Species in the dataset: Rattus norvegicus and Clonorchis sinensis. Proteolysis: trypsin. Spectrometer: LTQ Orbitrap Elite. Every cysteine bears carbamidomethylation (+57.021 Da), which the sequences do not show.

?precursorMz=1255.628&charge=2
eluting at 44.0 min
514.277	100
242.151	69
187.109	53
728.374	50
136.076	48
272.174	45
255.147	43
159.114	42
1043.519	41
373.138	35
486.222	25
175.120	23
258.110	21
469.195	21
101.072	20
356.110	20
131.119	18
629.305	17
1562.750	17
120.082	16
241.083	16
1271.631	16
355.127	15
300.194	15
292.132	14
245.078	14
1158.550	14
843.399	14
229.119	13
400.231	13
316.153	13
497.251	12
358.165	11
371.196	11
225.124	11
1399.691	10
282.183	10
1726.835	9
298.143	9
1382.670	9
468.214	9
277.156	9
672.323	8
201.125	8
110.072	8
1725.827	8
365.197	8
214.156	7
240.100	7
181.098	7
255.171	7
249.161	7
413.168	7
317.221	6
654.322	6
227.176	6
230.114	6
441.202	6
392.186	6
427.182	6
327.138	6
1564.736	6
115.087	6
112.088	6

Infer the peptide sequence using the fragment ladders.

A precursor at m/z 1255.628 with charge 2+ means a neutral mass of 2509.241 Da.

y ladder from the C-terminus, baseline water + proton = 19.018:
y1 175.120: +156.102 = R
y2 272.174: +97.054 = P
y3 400.231: +128.057 = Q
y4 514.277: +114.046 = N
y5 629.305: +115.028 = D
y6 728.374: +99.069 = V
y7 843.399: +115.025 = D
y9 1043.519: +200.120 = a gap that fits L/I + S, or T + V (order open)
y10 1158.550: +115.031 = D
y11 1271.631: +113.081 = L/I
y12 1399.691: +128.060 = Q
y13 1562.750: +163.059 = Y
y14 1725.827: +163.077 = Y
The gap from the last y ion to the whole peptide (MH+) is 784.42, which corresponds to a gap, not read here

b series read N-terminus first; origin at a proton (1.007):
b2 187.109: +186.102 = a gap that fits S + V (order open)
b3 300.194: +113.085 = L/I
b? 672.323: +372.129 = a gap, not read here

Joining the ladders at b 672.323 and y 1725.827: 113.11 = L/I

The steps fix <186.102>L<372.129>LYYQLD<200.120>DVDNQPR, where a mass stands for residues that they leave open. L stands for leucine or isoleucine, which have the same mass.

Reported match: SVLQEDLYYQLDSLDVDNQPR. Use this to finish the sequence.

SV weighs 186.100, for the gap of 186.102.
QED weighs 372.128, for the gap of 372.129.
SL weighs 200.116, for the gap of 200.120.
Whole peptide: calculated 2509.197 Da, measured 2509.241.

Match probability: 99%
Interpreted peaks:
175.120: y1 +R
272.174: y2 +P
400.231: y3 +Q
514.277: y4 +N
629.305: y5 +D
728.374: y6 +V
843.399: y7 +D
1043.519: y9 +SL
1158.550: y10 +D
1271.631: y11 +L
1399.691: y12 +Q
1562.750: y13 +Y
1725.827: y14 +Y
187.109: b2 +SV
300.194: b3 +L
672.323: b6 +QED
255.147: y2-NH3
497.251: y4-NH3
1382.670: y12-NH3
282.183: b3-H2O
159.114: a2
201.125: int(SL)
214.156: int(LQ-CO)
229.119: int(DL)
230.114: int(QE-CO)
240.100: int(QE-H2O)
242.151: int(LQ)
245.078: int(ED)
249.161: int(LY-CO)
258.110: int(QE)
277.156: int(LY)
292.132: int(YQ)
298.143: int(LDS-H2O)
316.153: int(LDS)
327.138: int(YY)
355.127: int(QED-H2O)
358.165: int(EDL)
371.196: int(LQE)
373.138: int(QED)
392.186: int(DLY)
486.222: int(LQED)
101.072: immonium Q
112.088: immonium R-NH3
136.076: immonium Y
1726.835: y14 isotope